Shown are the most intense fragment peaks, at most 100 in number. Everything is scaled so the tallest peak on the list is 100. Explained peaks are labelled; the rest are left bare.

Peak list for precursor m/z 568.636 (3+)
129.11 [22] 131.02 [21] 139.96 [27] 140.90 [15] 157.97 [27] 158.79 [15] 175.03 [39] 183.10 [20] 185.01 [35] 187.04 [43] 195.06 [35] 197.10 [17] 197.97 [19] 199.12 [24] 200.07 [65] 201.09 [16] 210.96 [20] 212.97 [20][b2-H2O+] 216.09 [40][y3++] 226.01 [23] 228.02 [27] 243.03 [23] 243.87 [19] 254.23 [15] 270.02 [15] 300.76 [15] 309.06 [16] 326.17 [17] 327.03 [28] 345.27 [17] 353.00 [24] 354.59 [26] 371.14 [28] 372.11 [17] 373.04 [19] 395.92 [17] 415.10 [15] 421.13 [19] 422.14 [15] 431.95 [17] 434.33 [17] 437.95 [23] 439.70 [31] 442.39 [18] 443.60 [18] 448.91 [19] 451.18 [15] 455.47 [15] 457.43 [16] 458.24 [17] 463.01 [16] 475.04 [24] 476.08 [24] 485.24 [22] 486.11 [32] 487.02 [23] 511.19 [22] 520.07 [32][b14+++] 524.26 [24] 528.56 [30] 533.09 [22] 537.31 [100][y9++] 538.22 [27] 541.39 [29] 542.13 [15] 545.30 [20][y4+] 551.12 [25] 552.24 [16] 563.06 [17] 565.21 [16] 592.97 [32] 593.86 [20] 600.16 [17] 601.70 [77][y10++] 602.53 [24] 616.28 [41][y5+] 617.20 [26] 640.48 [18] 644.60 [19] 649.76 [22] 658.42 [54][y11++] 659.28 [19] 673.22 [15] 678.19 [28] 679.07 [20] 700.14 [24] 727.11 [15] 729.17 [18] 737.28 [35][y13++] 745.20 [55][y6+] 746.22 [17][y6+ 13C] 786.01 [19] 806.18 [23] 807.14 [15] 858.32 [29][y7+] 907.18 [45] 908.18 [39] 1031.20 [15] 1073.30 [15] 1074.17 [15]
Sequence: ETGTLESQLEANKRK
Reliability: 0.99
Lower-ranked matches: none close
PTMs: none; Elemental formula: C70H122N22O27; Intensity explained: 21%; Backbone bonds with an ion: 10 of 14; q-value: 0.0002; Protein match: Spectrin alpha chain, erythrocytic 1 (SPTA1, P02549); Order not fixed by the main ion series: E1-T2, G3-T4, S7-Q8, K13-R14

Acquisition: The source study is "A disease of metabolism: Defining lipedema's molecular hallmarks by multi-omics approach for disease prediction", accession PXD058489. The sample derives from Homo sapiens. Experimental condition: run type: fraction series; material: subcutaneous adipose tissue; fraction: gel slice 1. Enzyme used for proteolysis: trypsin. The instrument used was Orbitrap Fusion Lumos. Fragment tolerance: 0.5 m/z.